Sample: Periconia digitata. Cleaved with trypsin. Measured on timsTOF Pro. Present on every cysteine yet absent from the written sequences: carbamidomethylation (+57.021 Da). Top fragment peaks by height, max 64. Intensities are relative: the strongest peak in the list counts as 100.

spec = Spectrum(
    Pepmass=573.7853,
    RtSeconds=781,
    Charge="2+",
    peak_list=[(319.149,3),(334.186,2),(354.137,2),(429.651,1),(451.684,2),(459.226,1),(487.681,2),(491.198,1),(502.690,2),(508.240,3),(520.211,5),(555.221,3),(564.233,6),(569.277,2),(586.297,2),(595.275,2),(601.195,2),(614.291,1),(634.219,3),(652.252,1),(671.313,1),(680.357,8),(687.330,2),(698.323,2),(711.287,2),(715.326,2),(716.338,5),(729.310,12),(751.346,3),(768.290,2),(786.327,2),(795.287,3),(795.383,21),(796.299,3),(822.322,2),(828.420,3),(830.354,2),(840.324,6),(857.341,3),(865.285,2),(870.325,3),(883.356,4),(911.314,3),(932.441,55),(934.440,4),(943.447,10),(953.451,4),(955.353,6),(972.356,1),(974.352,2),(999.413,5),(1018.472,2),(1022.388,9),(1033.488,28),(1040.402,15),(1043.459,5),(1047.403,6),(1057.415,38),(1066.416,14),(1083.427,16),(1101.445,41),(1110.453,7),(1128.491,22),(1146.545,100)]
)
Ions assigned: b3-H2O at 334.19 | internal THD at 354.14 | y9-H2O^2 at 508.24 | y6 at 680.36 | y7 at 795.38 | b7 at 828.42 | y8 at 932.44 | b8 at 943.45 | y9 at 1033.49
Likeliest peptide: LTHDTFIDGK (confidence 0.99)
Formula: C51H79N13O17
Calculated mass: 1145.5717 Da
Matched intensity: 25%
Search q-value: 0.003
Protein match: Pyruvate carboxylase (PDIGIT_LOCUS14674, A0A9W4UVI6)
Residues: 479-488
Species: Periconia digitata